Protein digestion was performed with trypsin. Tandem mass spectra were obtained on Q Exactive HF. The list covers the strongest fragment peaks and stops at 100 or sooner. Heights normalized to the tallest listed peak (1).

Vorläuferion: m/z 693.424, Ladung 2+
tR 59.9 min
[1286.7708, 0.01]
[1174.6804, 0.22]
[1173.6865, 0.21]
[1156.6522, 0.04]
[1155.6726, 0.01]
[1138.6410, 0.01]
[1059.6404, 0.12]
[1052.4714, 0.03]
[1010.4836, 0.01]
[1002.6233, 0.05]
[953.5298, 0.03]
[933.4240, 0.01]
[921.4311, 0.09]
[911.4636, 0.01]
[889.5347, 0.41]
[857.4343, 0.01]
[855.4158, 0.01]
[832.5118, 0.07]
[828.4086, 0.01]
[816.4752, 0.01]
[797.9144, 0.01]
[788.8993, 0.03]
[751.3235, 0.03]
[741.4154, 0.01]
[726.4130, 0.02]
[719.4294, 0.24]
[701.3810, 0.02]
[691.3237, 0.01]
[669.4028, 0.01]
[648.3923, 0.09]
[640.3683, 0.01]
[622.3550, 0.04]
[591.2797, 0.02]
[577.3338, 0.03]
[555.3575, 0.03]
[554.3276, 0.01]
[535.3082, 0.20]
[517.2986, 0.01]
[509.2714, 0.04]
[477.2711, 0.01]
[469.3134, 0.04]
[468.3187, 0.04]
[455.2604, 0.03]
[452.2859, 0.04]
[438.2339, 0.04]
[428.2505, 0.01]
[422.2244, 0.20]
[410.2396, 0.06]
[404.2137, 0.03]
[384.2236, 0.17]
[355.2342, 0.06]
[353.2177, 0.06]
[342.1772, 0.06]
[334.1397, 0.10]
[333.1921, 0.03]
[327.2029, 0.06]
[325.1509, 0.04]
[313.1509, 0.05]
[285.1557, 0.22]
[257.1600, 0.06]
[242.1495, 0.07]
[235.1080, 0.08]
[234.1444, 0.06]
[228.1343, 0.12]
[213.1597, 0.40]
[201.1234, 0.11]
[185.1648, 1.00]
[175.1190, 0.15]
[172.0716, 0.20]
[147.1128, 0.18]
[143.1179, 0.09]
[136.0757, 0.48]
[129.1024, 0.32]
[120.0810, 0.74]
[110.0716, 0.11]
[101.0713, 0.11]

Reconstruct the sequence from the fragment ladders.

For the precursor at m/z 693.424 in charge state 2+, the neutral mass is 1384.833 Da.

Starting from water plus a proton (19.018), the y series reads from the C-terminus:
y1 147.1128: +128.0950 = K
y2 234.1444: +87.0316 = S
y4 422.2244: +188.0800 = tentatively G + M, or S + T, order unknown
y5 535.3082: +113.0838 = L/I
y6 648.3923: +113.0841 = L/I
y7 719.4294: +71.0371 = A
y8 832.5118: +113.0824 = L/I
y9 889.5347: +57.0229 = G
y10 1002.6233: +113.0886 = L/I
y11 1059.6404: +57.0171 = G
y12 1173.6865: +114.0461 = N
y13 1286.7708: +113.0843 = L/I
What is left from the last y ion to MH+: 99.07 = V

The b-ion series, read from the N-terminus, with a start of 1.007 (one proton):
b2 213.1597: +212.1524 = tentatively L/I + V, order unknown
b3 327.2029: +114.0432 = N
b4 384.2236: +57.0207 = G
b6 554.3276: +170.1040 = tentatively A + V, or G + L/I, order unknown

Reading, N- to C-terminus: VLNGLGLALL<gap 188.0800>SK (unresolved stretches are given as masses). Each L may be isoleucine.

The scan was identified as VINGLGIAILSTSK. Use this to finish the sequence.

Gap 188.0800 -> ST (188.080)
Its calculated mass is 1384.829 Da, and the precursor gives 1384.833.

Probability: 0.99
Annotation:
- 129.1024: y1-18
- 147.1128: y1
- 172.0716: int NG
- 185.1648: a2
- 201.1234: int LS
- 213.1597: b2
- 228.1343: int IN
- 234.1444: y2
- 242.1495: int GIA
- 285.1557: int ING
- 327.2029: b3
- 342.1772: int NGLG
- 355.2342: int LGIA
- 384.2236: b4
- 404.2137: y4-18
- 422.2244: y4
- 517.2986: y5-18
- 535.3082: y5
- 554.3276: b6
- 648.3923: y6
- 719.4294: y7
- 832.5118: y8
- 889.5347: y9
- 1002.6233: y10
- 1059.6404: y11
- 1155.6726: y12-18
- 1156.6522: y12-17
- 1173.6865: y12
- 1174.6804: y12 13C
- 1286.7708: y13